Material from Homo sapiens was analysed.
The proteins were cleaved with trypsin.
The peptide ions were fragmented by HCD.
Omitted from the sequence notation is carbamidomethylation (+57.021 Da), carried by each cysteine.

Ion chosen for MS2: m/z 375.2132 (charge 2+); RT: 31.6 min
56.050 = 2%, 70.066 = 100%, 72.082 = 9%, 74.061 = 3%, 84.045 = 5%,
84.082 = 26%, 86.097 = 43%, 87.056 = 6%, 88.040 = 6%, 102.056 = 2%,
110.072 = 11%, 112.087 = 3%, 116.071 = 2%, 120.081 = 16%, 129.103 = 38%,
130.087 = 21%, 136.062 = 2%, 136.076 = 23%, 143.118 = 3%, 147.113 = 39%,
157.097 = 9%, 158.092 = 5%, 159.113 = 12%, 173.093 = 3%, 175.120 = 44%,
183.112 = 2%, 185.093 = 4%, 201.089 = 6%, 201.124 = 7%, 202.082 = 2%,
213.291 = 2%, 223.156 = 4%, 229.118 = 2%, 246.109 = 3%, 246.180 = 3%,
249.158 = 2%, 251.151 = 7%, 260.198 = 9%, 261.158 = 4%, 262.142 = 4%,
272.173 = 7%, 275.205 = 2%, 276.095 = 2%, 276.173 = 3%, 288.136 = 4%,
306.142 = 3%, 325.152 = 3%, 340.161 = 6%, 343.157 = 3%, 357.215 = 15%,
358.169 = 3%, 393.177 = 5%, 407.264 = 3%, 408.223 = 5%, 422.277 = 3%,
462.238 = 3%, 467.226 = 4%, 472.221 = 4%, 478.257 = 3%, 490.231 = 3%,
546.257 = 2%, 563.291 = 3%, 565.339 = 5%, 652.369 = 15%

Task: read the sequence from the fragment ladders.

Converting the precursor at m/z 375.2132 (2+) to neutral mass gives 748.412 Da.

Beginning at water plus a proton (19.018), read the y ions from the C-terminus:
y1 147.113: +128.095 = K
y2 260.198: +113.085 = L/I
y3 407.264: +147.066 = F
y5 565.339: +158.075 = tentatively A + S, or G + T, order unknown
y6 652.369: +87.030 = S
End of the y ladder to MH+: 97.05 = P

Starting from a proton (1.007), the b series reads from the N-terminus:
b2 185.093: +184.086 = tentatively P + S, order unknown
b 490.231: +305.138 = an unassigned stretch
Going from the last b ion to the whole peptide (MH+ minus water): 241.18 = tentatively K + L/I, order unknown

Sequence with mass gaps: PS{158.075}FLK. Each L may be isoleucine.

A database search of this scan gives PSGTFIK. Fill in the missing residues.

GT weighs 158.069, for the gap of 158.075.
Total: 748.412 Da calculated, 748.412 Da from the precursor.

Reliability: fairly high, 95%
Fragment ions:
- 70.066: imm. P
- 74.061: imm. T
- 84.082: imm. K-NH3
- 86.097: imm. L/I
- 120.081: imm. F
- 129.103: y1-H2O
- 130.087: y1-NH3
- 147.113: y1
- 157.097: a2
- 185.093: b2
- 246.109: int SGT
- 260.198: y2
- 261.158: int FI
- 325.152: b4-H2O
- 393.177: int SGTF
- 407.264: y3
- 462.238: a5
- 472.221: b5-H2O
- 490.231: b5
- 565.339: y5
- 652.369: y6